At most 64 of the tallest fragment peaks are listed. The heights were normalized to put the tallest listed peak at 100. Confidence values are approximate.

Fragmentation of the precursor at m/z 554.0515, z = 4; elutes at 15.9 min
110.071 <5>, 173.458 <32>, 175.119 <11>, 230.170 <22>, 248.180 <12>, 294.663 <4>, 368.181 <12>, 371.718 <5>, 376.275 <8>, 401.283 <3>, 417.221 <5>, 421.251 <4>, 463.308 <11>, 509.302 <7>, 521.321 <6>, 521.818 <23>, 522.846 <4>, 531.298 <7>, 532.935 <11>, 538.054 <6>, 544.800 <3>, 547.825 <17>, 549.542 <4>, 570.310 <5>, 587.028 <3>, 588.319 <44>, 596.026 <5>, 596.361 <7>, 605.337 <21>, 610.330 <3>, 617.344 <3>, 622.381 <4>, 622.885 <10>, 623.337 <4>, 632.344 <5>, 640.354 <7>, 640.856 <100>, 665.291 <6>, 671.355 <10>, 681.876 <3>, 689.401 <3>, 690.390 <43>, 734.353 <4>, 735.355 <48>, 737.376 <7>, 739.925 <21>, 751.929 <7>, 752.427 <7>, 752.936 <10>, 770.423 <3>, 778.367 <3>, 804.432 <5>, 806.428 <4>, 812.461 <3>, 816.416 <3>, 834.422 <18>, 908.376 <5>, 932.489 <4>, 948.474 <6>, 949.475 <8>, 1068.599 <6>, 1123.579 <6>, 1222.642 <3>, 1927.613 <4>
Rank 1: [TMT6plex]-ATEGM[Oxidation]VVADK[TMT6plex]NC[Carbamidomethyl]SK[TMT6plex] - very strong
Theoretical neutral mass: 2212.1800 Da
Matched intensity: 60%
Bonds covered: 11 of 13
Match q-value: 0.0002
Source protein: Proteasome subunit beta type-7 (PSMB7, Q99436)
Residues: 63-76
Protein's organism: Homo sapiens
Neutral mass: 2212.177 Da
Ion assignments: 230.170: tag ion, 376.275: y1, 463.308: y2, 531.298: b3, 538.054: p-CH4SO^4, 547.825: y5^2, 570.310: b4-H2O, 588.319: b4, 605.337: y6^2, 623.337: y3, 632.344: y7-NH3^2, 640.856: y7^2, 671.355: b5-CH4SO, 681.876: y8-NH3^2, 690.390: y8^2, 735.355: b5, 737.376: y4, 739.925: y9^2, 770.423: b6-CH4SO, 804.432: y10-H2O^2, 806.428: a6, 816.416: b6-H2O, 834.422: b6

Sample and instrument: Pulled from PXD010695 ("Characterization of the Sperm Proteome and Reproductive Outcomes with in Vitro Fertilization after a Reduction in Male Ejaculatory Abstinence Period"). The specimen is from Homo sapiens. Conditions of this sample: material: sperm from semen; clinical group: normal. Peptides were produced with trypsin as the protease. The instrument was Orbitrap Fusion, and the fragmentation method was HCD.